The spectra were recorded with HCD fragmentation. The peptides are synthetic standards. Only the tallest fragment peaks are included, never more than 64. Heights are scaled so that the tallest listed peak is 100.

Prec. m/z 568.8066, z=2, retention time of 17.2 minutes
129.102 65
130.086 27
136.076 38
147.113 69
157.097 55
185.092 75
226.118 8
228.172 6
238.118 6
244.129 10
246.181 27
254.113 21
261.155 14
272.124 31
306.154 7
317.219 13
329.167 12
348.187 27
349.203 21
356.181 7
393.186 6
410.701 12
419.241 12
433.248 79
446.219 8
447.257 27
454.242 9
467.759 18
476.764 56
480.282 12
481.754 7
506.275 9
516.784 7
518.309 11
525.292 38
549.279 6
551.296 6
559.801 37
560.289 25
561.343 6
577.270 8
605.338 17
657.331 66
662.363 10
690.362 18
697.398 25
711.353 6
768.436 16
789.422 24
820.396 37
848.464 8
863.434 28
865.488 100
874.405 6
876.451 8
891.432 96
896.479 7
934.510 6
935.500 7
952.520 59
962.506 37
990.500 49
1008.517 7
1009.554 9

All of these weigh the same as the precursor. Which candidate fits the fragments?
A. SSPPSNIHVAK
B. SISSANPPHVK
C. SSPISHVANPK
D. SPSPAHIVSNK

Answer: D
The b and y ions that match come to 10 for A, 7 for B, 6 for C and 19 for D.

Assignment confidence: very strong, 99%
Annotation:
y1	147.113
y2	261.155
y3	348.187
y4	447.257
y6	697.398
y6 2+	349.203
y7	768.436
y8	865.488
y8 2+	433.248
y9	952.520
y9 2+	476.764
y10 2+	525.292
b2	185.092
b3	272.124
b6	577.270
b7	690.362
b8	789.422
b9	876.451
b10	990.500
y1-H2O	129.102
y1-NH3	130.086
y8-NH3	848.464
y9-H2O	934.510
y9-NH3	935.500
y9-H2O 2+	467.759
b3-H2O	254.113
a2	157.097
a3	244.129
a6	549.279
a7	662.363
a10	962.506
precursor-H2O 2+	559.801
precursor-NH3 2+	560.289
int. PAH	306.154
int. SPAH	393.186
int. PAHI	419.241
int. PAHIV	518.309
int. PAHIVS	605.338